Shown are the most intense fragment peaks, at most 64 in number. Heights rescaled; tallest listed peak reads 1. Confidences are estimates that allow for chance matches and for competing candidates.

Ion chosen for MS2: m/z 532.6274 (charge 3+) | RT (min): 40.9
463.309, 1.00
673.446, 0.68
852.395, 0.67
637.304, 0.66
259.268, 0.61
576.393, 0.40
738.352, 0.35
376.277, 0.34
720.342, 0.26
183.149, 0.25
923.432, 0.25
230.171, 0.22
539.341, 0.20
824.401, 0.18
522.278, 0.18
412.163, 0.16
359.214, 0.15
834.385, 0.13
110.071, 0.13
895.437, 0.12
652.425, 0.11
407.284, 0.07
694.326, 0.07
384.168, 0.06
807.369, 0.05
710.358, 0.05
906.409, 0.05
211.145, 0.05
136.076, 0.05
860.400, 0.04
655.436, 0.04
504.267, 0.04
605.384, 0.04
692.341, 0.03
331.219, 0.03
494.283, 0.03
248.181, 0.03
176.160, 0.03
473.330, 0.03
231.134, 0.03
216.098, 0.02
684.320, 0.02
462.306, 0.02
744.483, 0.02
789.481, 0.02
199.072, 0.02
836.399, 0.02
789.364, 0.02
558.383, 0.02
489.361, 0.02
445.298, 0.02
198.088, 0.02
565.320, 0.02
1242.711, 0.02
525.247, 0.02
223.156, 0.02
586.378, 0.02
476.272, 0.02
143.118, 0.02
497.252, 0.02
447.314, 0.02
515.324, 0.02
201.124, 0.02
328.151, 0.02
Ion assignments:
* 376.277 = y1
* 463.309 = y2
* 576.393 = y3
* 673.446 = y4
* 744.483 = y5
* 359.214 = b1
* 522.278 = b2
* 637.304 = b3
* 738.352 = b4
* 852.395 = b5
* 923.432 = b6
* 445.298 = y2-H2O
* 223.156 = y2-H2O 2+
* 558.383 = y3-H2O
* 655.436 = y4-H2O
* 504.267 = b2-H2O
* 720.342 = b4-H2O
* 834.385 = b5-H2O
* 906.409 = b6-NH3
* 331.219 = a1
* 494.283 = a2
* 710.358 = a4
* 824.401 = a5
* 895.437 = a6
* 183.149 = internal PI-CO
* 198.088 = internal TN-H2O
* 201.124 = internal IS
* 211.145 = internal PI
* 216.098 = internal TN
* 136.076 = imm. Y
* 230.171 = whole tag
Assignment: [TMT6plex]-EYDTNAPISK[TMT6plex] 0.99
Chemical formula: C65[13C]8H116N14[15N]2O23; Calculated mass: 1594.8608 Da; Error: -0.3 ppm; Bonds covered: 9 of 9; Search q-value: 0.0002; Protein match: Putative NAD(P)H nitroreductase YodC (yodC, P81102); Location: 16-25; Organism: Bacillus subtilis

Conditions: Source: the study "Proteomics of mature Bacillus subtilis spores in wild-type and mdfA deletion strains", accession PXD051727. This one is from Bacillus subtilis PY79. Conditions of this sample: strain: PY79; material: mature spores; extract: high pH reversed-phase peptide fraction; fraction: 2. enzyme=trypsin. Acquisition was done on Orbitrap Fusion.